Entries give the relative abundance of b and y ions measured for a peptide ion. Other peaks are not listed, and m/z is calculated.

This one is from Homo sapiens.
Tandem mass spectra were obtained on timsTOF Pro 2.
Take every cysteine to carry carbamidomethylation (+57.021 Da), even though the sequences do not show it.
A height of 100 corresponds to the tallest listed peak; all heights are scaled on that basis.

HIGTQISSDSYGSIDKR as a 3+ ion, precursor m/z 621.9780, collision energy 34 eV
251.150,31 = b2
269.143,34 = b5++
303.214,53 = y2
338.193,18 = y6++
369.201,32 = b7++
409.219,24 = b4
419.725,30 = y7++
470.230,23 = b9++
531.325,31 = y4
537.278,47 = b5
564.270,29 = y10++
607.786,40 = y11++
618.357,50 = y5
623.789,27 = b12++
650.362,22 = b6
675.378,100 = y6
737.394,55 = b7
778.881,36 = y14++
807.392,96 = y15++
838.442,23 = y7
863.934,39 = y16++
925.474,42 = y8
939.453,27 = b9
1026.485,9 = b10
1040.501,40 = y9
1127.533,20 = y10
1214.565,16 = y11
1246.570,20 = b12

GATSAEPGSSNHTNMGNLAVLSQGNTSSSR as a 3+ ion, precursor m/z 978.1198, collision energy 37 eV
349.183,51 = y3
436.215,34 = y4
517.225,75 = b6
518.755,44 = y10++
537.263,46 = y5
568.289,38 = y11++
614.278,55 = b7
651.306,28 = y6
671.299,56 = b8
708.327,41 = y7
745.882,55 = y15++
758.332,32 = b9
836.386,39 = y8
863.876,88 = b18++
899.395,51 = b19++
923.418,100 = y9
948.929,42 = b20++
1005.471,81 = b21++
1036.502,43 = y10
1048.987,21 = b22++
1113.016,32 = b23++
1135.570,31 = y11
1160.041,39 = y23++
1206.607,21 = y12
1208.567,38 = y24++
1249.072,61 = b26++
1273.088,39 = y25++
1319.691,29 = y13
1352.123,50 = y27++

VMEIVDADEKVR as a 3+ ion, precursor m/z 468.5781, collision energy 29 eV
274.187,51 = y2
402.282,71 = y3
466.246,87 = y8++
473.243,31 = b4
531.325,65 = y4
587.309,38 = y10++
646.352,48 = y5
717.389,88 = y6
832.416,100 = y7
931.484,67 = y8
1044.568,61 = y9
1173.611,36 = y10

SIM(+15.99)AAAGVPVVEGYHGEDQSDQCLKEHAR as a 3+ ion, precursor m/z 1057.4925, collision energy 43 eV
490.233,92 = b5
618.292,66 = b7
717.360,42 = b8
1227.559,96 = y21++
1277.093,100 = y22++
1305.604,67 = y23++

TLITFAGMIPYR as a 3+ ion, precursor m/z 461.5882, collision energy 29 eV
328.223,36 = b3
338.182,33 = y2
435.235,100 = y3
528.271,59 = y9++
548.319,49 = y4
576.339,51 = b5
704.398,37 = b7
736.381,29 = y6
807.418,27 = y7
954.487,18 = y8
1055.534,26 = y9

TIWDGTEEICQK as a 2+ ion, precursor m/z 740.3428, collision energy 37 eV
215.139,86 = b2
275.171,71 = y2
401.218,76 = b3
435.202,100 = y3
516.245,59 = b4
548.286,100 = y4
677.329,42 = y5
803.357,30 = b7
806.371,31 = y6
907.419,49 = y7
932.400,43 = b8
964.440,32 = y8
1045.484,70 = b9
1079.467,38 = y9
1265.547,66 = y10

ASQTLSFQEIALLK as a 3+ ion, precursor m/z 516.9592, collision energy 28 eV
373.281,100 = y3
388.183,49 = b4
444.318,77 = y4
501.267,39 = b5
557.402,91 = y5
588.299,49 = b6
686.445,70 = y6
735.367,91 = b7
814.503,61 = y7
961.572,34 = y8
1048.604,36 = y9

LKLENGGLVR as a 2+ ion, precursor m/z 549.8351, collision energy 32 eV
242.186,43 = b2
355.270,68 = b3
484.313,36 = b4
501.314,29 = y5
615.357,52 = y6
655.377,51 = b6
744.400,87 = y7
825.483,27 = b8
857.484,100 = y8
924.551,30 = b9
985.579,43 = y9

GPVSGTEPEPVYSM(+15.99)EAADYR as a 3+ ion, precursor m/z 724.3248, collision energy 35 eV
338.182,56 = y2
341.182,65 = b4
436.184,61 = y7++
453.209,76 = y3
479.700,35 = y8++
499.251,63 = b6
524.246,56 = y4
561.232,91 = y9++
595.283,66 = y5
628.294,93 = b7
659.293,100 = y11++
723.814,18 = y12++
724.326,45 = y6
725.346,51 = b8
772.340,66 = y13++
854.389,45 = b9
871.361,40 = y7
951.442,48 = b10
958.393,98 = y8
959.412,46 = y17++
1050.510,40 = b11
1057.473,37 = y19++
1121.457,60 = y9
1213.573,28 = b12
1220.525,34 = y10
1317.578,32 = y11
1447.641,24 = b14
1543.673,21 = y13

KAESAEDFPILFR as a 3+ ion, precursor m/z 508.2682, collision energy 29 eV
322.187,8 = y2
323.208,27 = y5++
329.182,8 = b3
396.742,12 = y6++
416.214,21 = b4
435.271,31 = y3
487.251,13 = b5
488.225,10 = b9++
548.355,56 = y4
616.294,10 = b6
645.408,100 = y5
731.321,96 = b7
792.477,14 = y6
878.389,21 = b8
907.504,9 = y7
1088.526,5 = b10
1194.615,8 = y10

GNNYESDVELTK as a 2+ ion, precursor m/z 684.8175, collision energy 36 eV
286.115,55 = b3
361.245,86 = y3
449.178,67 = b4
490.287,33 = y4
589.356,52 = y5
704.383,56 = y6
780.279,58 = b7
791.415,100 = y7
920.457,48 = y8
1083.521,72 = y9
1197.563,75 = y10

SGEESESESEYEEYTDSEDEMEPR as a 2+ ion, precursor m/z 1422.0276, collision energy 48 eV
532.255,95 = y4
619.221,100 = b6
706.253,39 = b7
1051.370,81 = b10
1208.474,74 = y10
1343.476,41 = b12
1472.518,67 = b13

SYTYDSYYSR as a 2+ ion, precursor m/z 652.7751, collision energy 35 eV
251.103,14 = b2
352.150,52 = b3
425.214,84 = y3
588.278,92 = y4
630.241,36 = b5
675.310,63 = y5
790.337,65 = y6
953.400,100 = y7
1054.448,52 = y8

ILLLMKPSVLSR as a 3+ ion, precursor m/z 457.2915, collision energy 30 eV
227.175,52 = b2
340.259,27 = b3
375.235,58 = y3
393.745,33 = y7++
459.265,41 = y8++
474.303,18 = y4
561.336,74 = y5
572.350,43 = y10++
598.378,33 = b11++
658.388,100 = y6
786.483,22 = y7
917.524,31 = y8